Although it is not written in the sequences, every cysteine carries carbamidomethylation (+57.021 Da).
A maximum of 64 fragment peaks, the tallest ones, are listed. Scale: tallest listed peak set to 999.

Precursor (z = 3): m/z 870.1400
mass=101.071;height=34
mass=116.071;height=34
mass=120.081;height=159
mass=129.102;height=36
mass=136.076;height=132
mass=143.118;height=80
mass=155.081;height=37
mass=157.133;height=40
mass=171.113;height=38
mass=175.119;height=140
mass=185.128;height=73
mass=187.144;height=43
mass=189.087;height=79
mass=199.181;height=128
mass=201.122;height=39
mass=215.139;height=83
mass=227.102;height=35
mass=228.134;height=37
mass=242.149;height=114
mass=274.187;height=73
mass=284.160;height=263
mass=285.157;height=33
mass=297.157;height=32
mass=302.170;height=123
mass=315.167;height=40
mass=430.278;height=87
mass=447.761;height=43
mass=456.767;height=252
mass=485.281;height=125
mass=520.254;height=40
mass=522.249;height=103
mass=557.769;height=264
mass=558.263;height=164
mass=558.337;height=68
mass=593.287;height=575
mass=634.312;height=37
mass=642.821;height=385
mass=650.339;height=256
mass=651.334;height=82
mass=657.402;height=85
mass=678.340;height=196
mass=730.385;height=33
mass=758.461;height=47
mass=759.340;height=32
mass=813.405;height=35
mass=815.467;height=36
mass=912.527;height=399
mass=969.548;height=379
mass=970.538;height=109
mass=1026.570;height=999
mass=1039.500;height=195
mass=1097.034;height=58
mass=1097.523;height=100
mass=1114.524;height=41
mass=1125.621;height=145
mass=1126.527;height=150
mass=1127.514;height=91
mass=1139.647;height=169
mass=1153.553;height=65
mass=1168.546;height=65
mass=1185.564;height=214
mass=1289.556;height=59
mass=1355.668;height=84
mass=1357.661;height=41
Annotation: Imm-Q = 101.07, LG-CO internal = 143.12, GP internal = 155.08, AI-CO internal = 157.13, LG internal = 171.11, y1 = 175.12, AI internal = 185.13, TV internal = 201.12, NL internal = 228.13, QL internal = 242.15, y2 = 274.19, NLG internal = 285.16, y4 = 430.28, y9-H2O^2+ = 447.76, y9^2+ = 456.77, y10^2+ = 485.28, y5 = 558.34, y6 = 657.40, y7 = 758.46, b8 = 759.34, y8 = 815.47, y9 = 912.53, y10 = 969.55, y11 = 1026.57, b12-NH3 = 1097.52, b12 = 1114.52, y12 = 1139.65, b13-NH3 = 1168.55, b13 = 1185.56, b15 = 1355.67
Peptide matches:
* GMGSGQLQNLGAAVAILGGPGTVQGVVR isolated at M+1 | fairly confident
Explained intensity: 48%; Protein: Copper chaperone for superoxide dismutase (CCS, O14618); Location: 77-104; Order not shown by the fragments: G1-Q8, N9-A12, V14-A15, G25-V26

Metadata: Sample: Homo sapiens. Sample conditions: material: prostate tissue, formalin-fixed paraffin-embedded; method: Super-SILAC spike-in standard, SAX fractionation, Q Exactive; extract: whole cell protein extract, FASP digest. The peptides result from digestion with trypsin. MS2 fragmentation method: HCD.